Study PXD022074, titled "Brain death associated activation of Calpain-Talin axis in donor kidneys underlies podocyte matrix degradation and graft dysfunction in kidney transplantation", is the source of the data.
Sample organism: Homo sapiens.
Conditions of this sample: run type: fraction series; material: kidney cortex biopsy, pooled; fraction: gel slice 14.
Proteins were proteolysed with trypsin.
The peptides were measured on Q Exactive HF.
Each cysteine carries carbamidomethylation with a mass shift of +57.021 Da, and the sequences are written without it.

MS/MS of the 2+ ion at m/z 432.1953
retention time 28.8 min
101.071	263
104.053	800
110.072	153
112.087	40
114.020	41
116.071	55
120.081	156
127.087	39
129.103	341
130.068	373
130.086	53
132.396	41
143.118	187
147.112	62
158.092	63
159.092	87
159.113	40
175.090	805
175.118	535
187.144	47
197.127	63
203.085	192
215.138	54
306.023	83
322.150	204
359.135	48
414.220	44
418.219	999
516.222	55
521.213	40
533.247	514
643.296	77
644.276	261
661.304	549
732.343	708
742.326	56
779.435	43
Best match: MAQDGWR
Reliability: very high
Molecular formula: C36H54N12O11S; Calculated monoisotopic mass: 862.3756 Da; Explained intensity: 76%; Backbone bonds with an ion: 5 of 6; From protein: Alpha-N-acetylgalactosaminidase (NAGA, P17050); Protein positions: 62-68; Protein's organism: Homo sapiens; Observed mass: 862.376 Da; Order not shown by the fragments: G5-W6
Ion assignments:
175.12  y1
418.22  y3
533.25  y4
661.30  y5
732.34  y6
203.09  b2
158.09  y1-17
516.22  y4-17
643.30  y5-18
644.28  y5-17
322.15  y5-18^2+
175.09  a2
359.14  int. DGW
101.07  Imm-Q
104.05  Imm-M
112.09  Imm-R-17
159.09  Imm-W